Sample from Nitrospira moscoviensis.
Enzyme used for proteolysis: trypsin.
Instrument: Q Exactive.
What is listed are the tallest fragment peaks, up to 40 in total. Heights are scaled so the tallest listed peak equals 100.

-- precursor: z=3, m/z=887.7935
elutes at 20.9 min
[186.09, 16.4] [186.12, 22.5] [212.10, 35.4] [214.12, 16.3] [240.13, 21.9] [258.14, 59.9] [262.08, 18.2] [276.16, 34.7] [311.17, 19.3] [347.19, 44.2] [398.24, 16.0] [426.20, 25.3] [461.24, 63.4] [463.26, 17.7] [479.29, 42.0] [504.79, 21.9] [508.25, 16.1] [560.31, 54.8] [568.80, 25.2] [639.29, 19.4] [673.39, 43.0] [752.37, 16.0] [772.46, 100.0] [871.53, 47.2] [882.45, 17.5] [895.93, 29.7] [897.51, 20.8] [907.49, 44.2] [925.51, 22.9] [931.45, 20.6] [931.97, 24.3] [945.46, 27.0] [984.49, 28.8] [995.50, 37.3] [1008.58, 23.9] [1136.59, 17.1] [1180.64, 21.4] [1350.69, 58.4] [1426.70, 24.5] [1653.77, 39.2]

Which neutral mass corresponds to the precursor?
First m/z − 1.00728, then × 3: 2660.359 Da.

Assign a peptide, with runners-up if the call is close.
GKHRPTFTPNVDMGDHVVIVNAEK (high)

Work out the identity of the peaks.
186.09 int NA
186.12 b2
212.10 int PN
214.12 int NV
258.14 y2-H2O
276.16 y2
311.17 int PNV
347.19 y3
398.24 int IVNA
426.20 int PNVD
461.24 y4
463.26 b8(2+)
479.29 b4
504.79 y9(2+)
560.31 y5
568.80 b10(2+)
673.39 y6
772.46 y7
871.53 y8
895.93 b16(2+)
897.51 a8
907.49 b8-H2O
925.51 b8
945.46 b17(2+)
984.49 y18-NH3(2+)
1008.58 y9
1136.59 b10
1180.64 y11
1350.69 b12
1426.70 y13
1653.77 b15

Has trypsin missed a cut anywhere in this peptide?
The missed-cleavage count is 1, with no cut after K2.

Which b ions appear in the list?
b2, b4, b8, b10, b12, b15, b16 and b17.